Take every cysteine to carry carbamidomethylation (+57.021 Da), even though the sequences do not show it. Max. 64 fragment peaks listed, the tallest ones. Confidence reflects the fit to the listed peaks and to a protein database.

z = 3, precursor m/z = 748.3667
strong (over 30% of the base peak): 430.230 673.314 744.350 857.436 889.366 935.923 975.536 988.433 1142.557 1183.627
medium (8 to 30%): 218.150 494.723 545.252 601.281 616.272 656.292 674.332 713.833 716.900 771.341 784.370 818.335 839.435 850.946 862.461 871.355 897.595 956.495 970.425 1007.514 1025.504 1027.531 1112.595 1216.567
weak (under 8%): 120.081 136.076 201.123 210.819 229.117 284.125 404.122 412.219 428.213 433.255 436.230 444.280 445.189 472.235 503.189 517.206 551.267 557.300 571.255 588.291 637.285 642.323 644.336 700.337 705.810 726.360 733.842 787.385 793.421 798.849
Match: LCDQVSDAVLDAVLAQDPDAK
Posterior probability: 98%
Elemental formula: C94H155N25O36S | Calculated monoisotopic mass: 2242.0787 Da | Precursor mass error: -0.2 ppm | Bonds covered: 14 of 20 | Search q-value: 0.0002 | Neutral mass: 2242.078 Da
Matched peaks: y8 at 857.436, y7 at 744.350, y4 at 430.230, b8 at 889.366, b9 at 988.433, y6 at 673.314, y11 at 1142.557, b7 at 818.335, y9 at 956.495, b5 at 616.272, y5 at 545.252, y6-NH3 at 656.292, b8-H2O at 871.355, y10 at 1027.531, b11 at 1216.567, b9-H2O at 970.425, y8-H2O at 839.435, y2 at 218.150, y2-NH3 at 201.123, internal-LD at 229.117, b4 at 517.206, internal-LAQD at 428.213, internal-CDQV at 503.189, internal-PDA at 284.125, y4-H2O at 412.219, internal-CDQ at 404.122

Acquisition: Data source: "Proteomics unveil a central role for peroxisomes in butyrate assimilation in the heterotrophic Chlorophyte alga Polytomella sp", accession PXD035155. Organism(s): Polytomella sp. SAG 198.80. Experimental condition: strain: SAG 198.80; material: cells; medium: HBP medium with butyrate (1 gC/L); time: exponential growth phase. The digest was prepared with trypsin. Instrument used: Q Exactive HF.